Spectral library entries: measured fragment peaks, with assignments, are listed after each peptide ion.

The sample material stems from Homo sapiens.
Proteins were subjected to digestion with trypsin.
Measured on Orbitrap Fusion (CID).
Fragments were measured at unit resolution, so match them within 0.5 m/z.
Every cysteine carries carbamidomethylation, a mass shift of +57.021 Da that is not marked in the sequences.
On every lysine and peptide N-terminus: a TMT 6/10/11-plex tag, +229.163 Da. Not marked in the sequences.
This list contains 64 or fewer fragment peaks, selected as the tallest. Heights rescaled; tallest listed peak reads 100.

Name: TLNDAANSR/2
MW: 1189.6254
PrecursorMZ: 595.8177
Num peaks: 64
175.19 2 y1
230.19 5
287.29 2
303.28 2 a1
331.26 6 b1
342.28 2
359.22 3 y3-NH3
376.24 2 y3
416.27 2
444.39 6 b2
447.43 3
500.35 2 y5-H2O
501.35 3 y5-NH3
509.11 2
518.37 100 y5
519.35 22 y5 isotope
520.34 2
531.39 4
556.80 2
558.41 6 b3
559.48 2 b3 isotope
563.58 2
570.10 2
572.09 2
573.15 4
574.04 9
575.30 6
577.61 3
578.61 5
579.52 3
581.20 5
586.22 4
587.13 44 precursor-H2O++
587.93 8
601.41 2
633.36 3 y6
655.46 2 b4-H2O
672.51 4
673.44 91 b4
674.42 24 b4 isotope
675.41 2
744.45 8 b5
745.47 3 b5 isotope
747.38 7 y7
748.40 2 y7 isotope
813.26 3
814.40 4
815.49 13 b6
816.51 4 b6 isotope
860.47 8 y8
861.49 2 y8 isotope
929.54 6 b7
930.52 3 b7 isotope
961.61 5
962.53 2
998.64 2 b8-H2O
1015.65 2
1016.57 4 b8
1017.56 3 b8 isotope
1032.59 4
1033.59 12
1034.57 12
1035.62 7
1036.57 5
Probability correct: 99%

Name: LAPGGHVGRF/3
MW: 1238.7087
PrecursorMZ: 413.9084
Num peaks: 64
230.14 5
234.52 4
242.05 3
274.18 4
301.23 7
308.28 33 y5++
313.27 4
315.32 4
323.30 3
331.24 4
336.81 10 y6++
340.29 4
343.27 21 b1
344.29 6
353.34 3
355.22 5
358.80 16
359.85 4
365.05 100 y7++
367.80 69
368.89 6
370.44 3
372.78 6
376.29 6
379.20 57 y3
380.24 14 y3 isotope
381.81 91 b6++
382.87 6
385.46 4
386.29 11 a2
393.45 5
394.32 8
395.25 7
396.29 9 b2-H2O
397.40 5
398.53 5
399.58 4
400.78 5
402.05 5
403.04 3
404.03 7
404.91 10
405.85 5
407.24 10
408.07 24 precursor-H2O+++
431.38 14 b7++
449.34 5
473.33 10
478.27 75 y4
479.28 19 y4 isotope
480.28 3
484.44 5
529.50 3
542.55 5
546.94 5
555.29 6
568.34 9 b4
569.37 3 b4 isotope
571.36 8
615.43 4 y5
625.43 46 b5
626.38 14 b5 isotope
672.44 3 y6
729.45 4 y7
Probability correct: 98%

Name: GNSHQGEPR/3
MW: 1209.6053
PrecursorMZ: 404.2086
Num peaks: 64
175.10 8 y1
230.16 6
247.16 4
272.14 70 y2
273.15 14
284.55 6
290.91 4
299.13 16
299.83 8
302.15 5
304.25 4
305.94 4
313.28 14 b4++
315.28 4
316.23 6
321.51 6
345.24 7
357.47 4
358.24 5
359.18 4
362.30 4
363.34 7
364.45 4
368.81 4
371.33 4
372.65 34
373.58 7
374.33 5
375.31 7
376.24 6
377.32 33 b5++
378.15 9
379.76 4
382.05 7
383.05 13
384.12 7
385.23 9
386.31 19
387.19 10
388.42 10
389.58 12
390.38 8
391.69 11
392.83 14
394.43 18
395.42 22
396.39 5
397.51 24
398.56 36 precursor-H2O+++
399.31 5
424.25 4
456.32 6
458.20 19 y4
459.25 7 y4 isotope
461.48 13
462.26 5
470.34 100 b7++
471.24 10
488.31 8 b3
519.43 4
536.54 4
586.27 18 y5
587.34 6 y5 isotope
625.35 8 b4
Probability correct: 98%

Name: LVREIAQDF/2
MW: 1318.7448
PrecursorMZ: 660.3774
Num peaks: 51
230.14 3
281.12 2
315.21 2
343.28 3 b1
350.35 2
364.33 3 b4++
391.12 2
420.77 2
442.42 3 b2
456.22 3
465.39 1
506.57 4
520.52 14 b7++
529.25 7
529.96 2
542.03 5
556.30 1
569.19 2
578.04 100 b8++
578.89 8
587.05 33
587.83 2
598.34 1
637.62 1
642.50 1
643.58 1
651.66 9 precursor-H2O++
652.46 3
710.47 5 b4-NH3
711.46 2 b4-NH3 isotope
727.45 1
812.66 1
823.55 5 b5-NH3
824.59 2 b5-NH3 isotope
840.61 2 b5
878.50 1
894.60 3 b6-NH3
895.61 1 b6-NH3 isotope
911.60 3 b6
912.64 1 b6 isotope
977.65 3 y8
978.56 1 y8 isotope
997.65 1
998.58 1
1039.77 2 b7
1090.63 1
1161.71 1
1162.67 4
1163.66 4
1164.67 3
1165.68 2
Probability correct: 99%

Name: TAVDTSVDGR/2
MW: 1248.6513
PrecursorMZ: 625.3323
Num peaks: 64
215.15 3 y2-NH3
230.17 6
232.16 43 y2
233.12 3
245.19 5
330.18 3 y3-NH3
331.23 5 b1
380.58 2
384.61 3
393.37 3
402.30 6 b2
473.36 3 a3
492.34 5
493.27 4
501.38 8 b3
518.31 3
533.37 6 y5
560.43 12
561.64 9
562.47 3
576.50 2
590.35 3
594.64 4
603.37 8
604.04 5
605.30 6
606.28 8
607.39 27
608.38 10
609.41 3
610.48 4
613.55 3
614.21 3
615.60 11
616.46 100
617.39 18
618.25 4
619.39 3
634.37 39 y6
635.36 12 y6 isotope
670.14 5
717.43 3 b5
749.39 5 y7
786.51 2 b6-H2O
804.49 5 b6
809.18 5
848.45 4 y8
885.58 3 b7-H2O
903.54 5 b7
919.51 6 y9
920.52 4 y9 isotope
959.61 10
960.63 8
961.65 3
1000.56 3 b8-H2O
1017.67 4
1018.59 57 b8
1019.55 26 b8 isotope
1020.51 6
1075.56 3 b9
1092.56 6
1093.60 8
1094.58 7
1095.60 2
Probability correct: 99%